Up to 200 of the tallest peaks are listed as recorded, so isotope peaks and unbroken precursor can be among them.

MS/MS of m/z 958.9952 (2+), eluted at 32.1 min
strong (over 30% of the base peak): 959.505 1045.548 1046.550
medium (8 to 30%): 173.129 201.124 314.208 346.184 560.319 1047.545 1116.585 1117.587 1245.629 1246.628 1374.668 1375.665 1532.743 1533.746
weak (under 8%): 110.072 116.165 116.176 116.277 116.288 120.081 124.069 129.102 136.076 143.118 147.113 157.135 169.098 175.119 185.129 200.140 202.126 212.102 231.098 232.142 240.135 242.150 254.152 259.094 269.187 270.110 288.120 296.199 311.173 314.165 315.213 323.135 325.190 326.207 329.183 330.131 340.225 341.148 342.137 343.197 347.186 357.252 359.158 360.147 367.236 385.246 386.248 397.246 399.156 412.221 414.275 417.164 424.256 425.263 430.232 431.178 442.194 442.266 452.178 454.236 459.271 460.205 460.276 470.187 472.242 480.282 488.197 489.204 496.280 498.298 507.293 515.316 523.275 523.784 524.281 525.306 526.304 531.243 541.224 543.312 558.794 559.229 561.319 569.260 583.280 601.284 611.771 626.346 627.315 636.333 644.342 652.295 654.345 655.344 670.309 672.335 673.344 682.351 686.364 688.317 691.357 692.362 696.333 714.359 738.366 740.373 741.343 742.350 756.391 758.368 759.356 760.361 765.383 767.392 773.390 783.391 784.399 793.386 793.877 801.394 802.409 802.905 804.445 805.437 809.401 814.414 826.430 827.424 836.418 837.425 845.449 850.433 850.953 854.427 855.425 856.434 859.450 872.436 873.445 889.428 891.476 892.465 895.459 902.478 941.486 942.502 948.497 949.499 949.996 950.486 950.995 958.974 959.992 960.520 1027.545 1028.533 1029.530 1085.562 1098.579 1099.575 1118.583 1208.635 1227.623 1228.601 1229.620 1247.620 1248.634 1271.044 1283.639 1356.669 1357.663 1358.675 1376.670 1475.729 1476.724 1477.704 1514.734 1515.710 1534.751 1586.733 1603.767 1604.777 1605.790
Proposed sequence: SLLAGTEEAPGSLMTINGR
Estimated probability: 99%
Monoisotopic mass: 1915.9673 Da
Precursor mass error: +4.4 ppm
Matched intensity: 74%
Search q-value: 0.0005
Protein match: Inosine-5'-monophosphate dehydrogenase (guaB, Q6M0Y5)
Protein positions: 368-386
Neutral mass: 1915.976 Da
Labelled peaks:
157.135	LA-CO internal
169.098	AP internal
173.129	a2+
175.119	y1+
185.129	LA internal
201.124	b2+
202.126	b2+ 13C
231.098	TE internal
232.142	y2+
242.150	LAG internal
259.094	EE internal
270.110	GTE-H2O internal
288.120	GTE internal
296.199	b3-H2O+
311.173	TIN-H2O internal
314.208	b3+
315.213	b3+ 13C
329.183	TIN internal
330.131	EEA internal
343.197	LAGT internal
346.184	y3+
347.186	y3+ 13C
357.252	a4+
359.158	AGTE internal
367.236	b4-H2O+
385.246	b4+
386.248	b4+ 13C
414.275	a5+
417.164	GTEE internal
424.256	b5-H2O+
425.263	b5-H2O+ 13C
431.178	TEEA internal
442.266	b5+
459.271	y4+
460.276	y4+ 13C
515.316	a6+
523.275	y10++
525.306	b6-H2O+
543.312	b6+
558.794	y11++
560.319	y5+
561.319	y5+ 13C
654.345	b7-H2O+
655.344	b7-H2O+ 13C
691.357	y6+
692.362	y6+ 13C
738.366	y14++
758.368	y15-NH3++
783.391	b8-H2O+
784.399	b8-H2O+ 13C
793.386	y16-H2O++
793.877	y16-NH3++
801.394	b8+
804.445	y7+
850.433	y17-NH3++
854.427	b9-H2O+
855.425	b9-H2O+ 13C
856.434	b9-H2O+ 13C2
872.436	b9+
873.445	b9+ 13C
891.476	y8+
948.497	y9+
949.499	y9+ 13C
950.486	p-NH3++
950.995	p-NH3++ 13C
1027.545	y10-H2O+
1028.533	y10-NH3+
1029.530	y10-NH3+ 13C
1045.548	y10+
1046.550	y10+ 13C
1047.545	y10+ 13C2
1098.579	y11-H2O+
1099.575	y11-H2O+ 13C
1116.585	y11+
1117.587	y11+ 13C
1118.583	y11+ 13C2
1208.635	b13-H2O+
1227.623	y12-H2O+
1228.601	y12-NH3+
1245.629	y12+
1246.628	y12+ 13C
1356.669	y13-H2O+
1357.663	b14+
1358.675	b14+ 13C
1374.668	y13+
1375.665	y13+ 13C
1376.670	y13+ 13C2
1475.729	y14+
1476.724	y14+ 13C
1514.734	y15-H2O+
1515.710	y15-NH3+
1532.743	y15+
1533.746	y15+ 13C
1534.751	y15+ 13C2
1586.733	y16-NH3+
1603.767	y16+
1604.777	y16+ 13C
1605.790	y16+ 13C2

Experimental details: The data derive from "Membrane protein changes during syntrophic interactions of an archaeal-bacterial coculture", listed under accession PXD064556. The study's record names Nitratidesulfovibrio vulgaris str. Hildenborough and Methanococcus maripaludis S2. Conditions of this sample: treatment: monoculture; material: whole cells; medium: CCMA medium, anaerobic, 37 °C; time: stationary phase. The proteins underwent trypsin digestion. How were the spectra acquired? On Orbitrap Exploris 480, using HCD.